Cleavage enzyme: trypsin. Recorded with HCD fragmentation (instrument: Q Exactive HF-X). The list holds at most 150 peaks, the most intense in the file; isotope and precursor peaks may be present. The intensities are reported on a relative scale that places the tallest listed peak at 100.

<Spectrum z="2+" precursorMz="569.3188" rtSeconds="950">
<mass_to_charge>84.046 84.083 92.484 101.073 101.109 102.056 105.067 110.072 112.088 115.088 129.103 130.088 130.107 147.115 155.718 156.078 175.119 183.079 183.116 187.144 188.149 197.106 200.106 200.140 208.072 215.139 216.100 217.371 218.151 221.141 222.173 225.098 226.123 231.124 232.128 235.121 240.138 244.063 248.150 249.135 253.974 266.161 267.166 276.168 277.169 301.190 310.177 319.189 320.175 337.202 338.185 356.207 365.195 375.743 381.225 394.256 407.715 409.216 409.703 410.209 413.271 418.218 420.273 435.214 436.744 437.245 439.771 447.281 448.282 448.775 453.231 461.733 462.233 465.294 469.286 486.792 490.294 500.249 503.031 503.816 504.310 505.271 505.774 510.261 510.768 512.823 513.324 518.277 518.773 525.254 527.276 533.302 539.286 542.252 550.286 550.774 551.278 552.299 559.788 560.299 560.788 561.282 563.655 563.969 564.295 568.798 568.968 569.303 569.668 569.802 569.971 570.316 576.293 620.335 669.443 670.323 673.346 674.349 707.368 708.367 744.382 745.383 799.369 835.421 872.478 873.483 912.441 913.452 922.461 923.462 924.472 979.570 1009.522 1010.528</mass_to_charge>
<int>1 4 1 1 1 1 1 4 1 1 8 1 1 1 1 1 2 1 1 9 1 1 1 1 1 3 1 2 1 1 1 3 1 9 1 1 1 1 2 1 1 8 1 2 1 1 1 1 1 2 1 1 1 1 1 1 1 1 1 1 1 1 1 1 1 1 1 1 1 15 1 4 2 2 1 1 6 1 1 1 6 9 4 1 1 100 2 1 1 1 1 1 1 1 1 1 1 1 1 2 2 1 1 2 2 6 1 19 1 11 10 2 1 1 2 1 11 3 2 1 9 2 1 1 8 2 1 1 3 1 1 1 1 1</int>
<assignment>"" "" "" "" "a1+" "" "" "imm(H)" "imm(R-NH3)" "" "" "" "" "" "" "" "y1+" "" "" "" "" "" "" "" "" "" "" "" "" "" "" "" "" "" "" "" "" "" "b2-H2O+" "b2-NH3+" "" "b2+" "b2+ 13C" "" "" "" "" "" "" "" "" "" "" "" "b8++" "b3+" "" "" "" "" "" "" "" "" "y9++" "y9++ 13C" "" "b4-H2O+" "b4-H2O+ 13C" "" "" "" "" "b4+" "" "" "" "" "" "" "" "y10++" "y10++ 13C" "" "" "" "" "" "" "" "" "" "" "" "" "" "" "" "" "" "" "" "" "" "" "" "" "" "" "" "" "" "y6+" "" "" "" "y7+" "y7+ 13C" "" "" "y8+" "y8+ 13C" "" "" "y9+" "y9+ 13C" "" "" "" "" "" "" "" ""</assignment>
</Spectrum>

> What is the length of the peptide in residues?
It contains 11 residues.

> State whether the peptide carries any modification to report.
No, there is none to report.

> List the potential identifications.
KHKAPGAAAMR
Estimated confidence: firm
Looks chimeric with: TLSQSSKETR (2+, m/z 568.80): 215.139 (b2+), 276.168 (y2+), 533.302 (y4+), 620.335 (y5+), 707.368 (y6+), 922.461 (y8+)